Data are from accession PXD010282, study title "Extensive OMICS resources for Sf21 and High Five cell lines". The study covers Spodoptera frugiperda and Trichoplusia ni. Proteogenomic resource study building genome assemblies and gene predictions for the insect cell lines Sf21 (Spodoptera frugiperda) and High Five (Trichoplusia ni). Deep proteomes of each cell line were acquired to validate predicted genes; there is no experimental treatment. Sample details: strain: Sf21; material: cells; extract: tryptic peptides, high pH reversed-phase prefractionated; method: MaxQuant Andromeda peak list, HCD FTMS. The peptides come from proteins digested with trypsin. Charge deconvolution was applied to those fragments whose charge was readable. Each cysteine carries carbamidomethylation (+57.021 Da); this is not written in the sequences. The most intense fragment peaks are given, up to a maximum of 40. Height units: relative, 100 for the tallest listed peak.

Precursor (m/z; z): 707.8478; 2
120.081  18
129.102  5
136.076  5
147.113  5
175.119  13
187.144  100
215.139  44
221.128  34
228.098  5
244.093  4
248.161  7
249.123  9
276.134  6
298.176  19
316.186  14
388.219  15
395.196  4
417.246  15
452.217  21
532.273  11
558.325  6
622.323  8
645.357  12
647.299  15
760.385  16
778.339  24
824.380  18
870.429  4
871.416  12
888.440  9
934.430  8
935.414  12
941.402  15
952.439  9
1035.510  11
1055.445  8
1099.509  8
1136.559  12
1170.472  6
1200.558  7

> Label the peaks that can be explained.
147.113: y1
248.161: y2
395.196: y3
452.217: y4
622.323: y6
824.380: y8
952.439: y9
1099.509: y10
1200.558: y11
215.139: b2
316.186: b3
129.102: y1-18
388.219: y4-64
558.325: y6-64
645.357: y7-64
760.385: y8-64
888.440: y9-64
934.430: y9-18
935.414: y9-17
1035.510: y10-64
1136.559: y11-64
298.176: b3-18
187.144: a2
221.128: internal TF-28
244.093: internal QD
249.123: internal TF
276.134: internal FQ
120.081: immonium F

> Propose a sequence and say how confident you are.
1. TLTFQDSGIGM[+15.9949]TK (0.99)

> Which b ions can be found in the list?
b2 and b3.

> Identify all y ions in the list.
y1, y2, y3, y4, y6, y8, y9, y10 and y11.

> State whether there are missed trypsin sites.
None.

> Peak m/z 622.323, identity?
The identity of the m/z 622.323 peak is y6: the last 6 residues (GIGMTK), charge 1+.